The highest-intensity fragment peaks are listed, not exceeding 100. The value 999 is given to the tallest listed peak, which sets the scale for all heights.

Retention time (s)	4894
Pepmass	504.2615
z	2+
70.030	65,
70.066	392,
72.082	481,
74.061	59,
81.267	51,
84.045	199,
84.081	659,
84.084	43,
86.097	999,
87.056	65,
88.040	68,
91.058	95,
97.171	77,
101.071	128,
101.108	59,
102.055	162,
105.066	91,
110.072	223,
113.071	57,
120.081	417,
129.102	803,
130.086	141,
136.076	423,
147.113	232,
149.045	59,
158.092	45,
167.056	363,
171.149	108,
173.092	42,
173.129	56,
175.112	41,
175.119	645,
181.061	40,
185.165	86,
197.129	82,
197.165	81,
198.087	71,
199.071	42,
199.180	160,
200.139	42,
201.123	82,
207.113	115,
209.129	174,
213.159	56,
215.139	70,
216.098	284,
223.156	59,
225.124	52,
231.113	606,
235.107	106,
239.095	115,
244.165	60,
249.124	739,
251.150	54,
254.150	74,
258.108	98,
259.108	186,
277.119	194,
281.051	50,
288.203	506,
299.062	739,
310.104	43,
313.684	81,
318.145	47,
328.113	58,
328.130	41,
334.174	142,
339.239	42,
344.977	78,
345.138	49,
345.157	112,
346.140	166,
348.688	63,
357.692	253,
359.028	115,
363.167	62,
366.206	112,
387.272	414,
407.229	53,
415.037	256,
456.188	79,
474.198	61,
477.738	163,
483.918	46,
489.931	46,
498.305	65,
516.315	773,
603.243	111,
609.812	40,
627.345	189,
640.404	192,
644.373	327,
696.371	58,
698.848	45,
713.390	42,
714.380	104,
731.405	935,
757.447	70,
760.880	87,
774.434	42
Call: EFSQEVIR
Confidence: 0.99
Formula: C44H70N12O15; Explained intensity: 52%; Source protein: Nuclear pore complex protein Nup88 (mbo, Q9GYU8); Protein positions: 620-627; Precursor neutral mass: 1006.508 Da
Fragment annotation:
72.08: Imm-V
84.05: Imm-E-H2O
86.10: Imm-L/I
101.07: Imm-Q
102.06: a1
120.08: Imm-F
158.09: y1-NH3
175.12: y1
185.17: VI-CO internal
198.09: SQ-H2O internal
207.11: FS-CO internal
213.16: VI internal
216.10: SQ internal
235.11: FS internal
249.12: a2
258.11: QE internal
259.11: b2-H2O
277.12: b2
288.20: y2
313.68: y5-H2O++
345.14: SQE internal
345.16: FSQ-H2O internal
346.14: b3-H2O
357.69: y6-NH3++
363.17: FSQ internal
366.21: y6++
387.27: y3
474.20: b4-H2O
498.31: y4-H2O
516.32: y4
603.24: b5-H2O
627.35: y5-NH3
644.37: y5
713.39: y6-H2O
714.38: y6-NH3
731.41: y6

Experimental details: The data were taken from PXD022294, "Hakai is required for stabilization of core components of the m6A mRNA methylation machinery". The sample was sourced from Drosophila melanogaster. Experimental condition: strain: S2R+; material: cells; genotype: control knockdown (lacZ dsRNA). Digestion of the proteins employed trypsin. Acquisition details: instrument Q Exactive Plus, fragmentation HCD.